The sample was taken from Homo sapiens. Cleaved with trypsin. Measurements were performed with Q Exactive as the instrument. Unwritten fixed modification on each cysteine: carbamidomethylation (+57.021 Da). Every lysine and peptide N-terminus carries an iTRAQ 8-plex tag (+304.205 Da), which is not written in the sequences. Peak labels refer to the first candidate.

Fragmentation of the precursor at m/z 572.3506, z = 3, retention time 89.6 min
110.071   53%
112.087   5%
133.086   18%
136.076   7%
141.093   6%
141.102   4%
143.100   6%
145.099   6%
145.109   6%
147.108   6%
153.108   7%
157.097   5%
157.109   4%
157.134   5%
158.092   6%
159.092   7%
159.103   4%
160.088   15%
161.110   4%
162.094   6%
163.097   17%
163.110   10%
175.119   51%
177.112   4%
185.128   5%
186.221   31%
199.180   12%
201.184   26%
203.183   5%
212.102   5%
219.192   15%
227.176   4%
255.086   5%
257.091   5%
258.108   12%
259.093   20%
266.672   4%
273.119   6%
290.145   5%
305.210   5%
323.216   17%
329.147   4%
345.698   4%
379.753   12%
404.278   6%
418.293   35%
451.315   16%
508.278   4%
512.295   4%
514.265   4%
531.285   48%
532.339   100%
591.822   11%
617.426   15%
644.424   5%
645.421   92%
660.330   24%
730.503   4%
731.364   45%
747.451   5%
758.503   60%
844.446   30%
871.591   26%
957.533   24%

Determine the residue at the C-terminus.
It is arginine (R).

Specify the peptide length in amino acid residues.
It has 13 residues.

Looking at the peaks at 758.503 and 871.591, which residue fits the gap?
The two peaks differ by 113.088; this matches leucine or isoleucine (L/I), residue mass 113.084.

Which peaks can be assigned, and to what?
175.119: y1
290.145: y2
531.285: y5
660.330: y6
731.364: y7
844.446: y8
957.533: y9
418.293: b1
532.339: b2
645.421: b3
758.503: b4
871.591: b5
157.109: y1-H2O
158.092: y1-NH3
273.119: y2-NH3
514.265: y5-NH3
617.426: a3
157.134: int. IA-CO
185.128: int. IA
199.180: int. II-CO
227.176: int. II
258.108: int. AEG
329.147: int. AEGA
112.087: R-NH3 immonium
305.210: intact tag

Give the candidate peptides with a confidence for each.
* LNIIIIAEGAIDR, probability 0.99

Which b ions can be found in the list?
b1, b2, b3, b4 and b5.

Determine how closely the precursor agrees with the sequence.
Since the calculated m/z is 572.3505, the error works out to +0.2 ppm.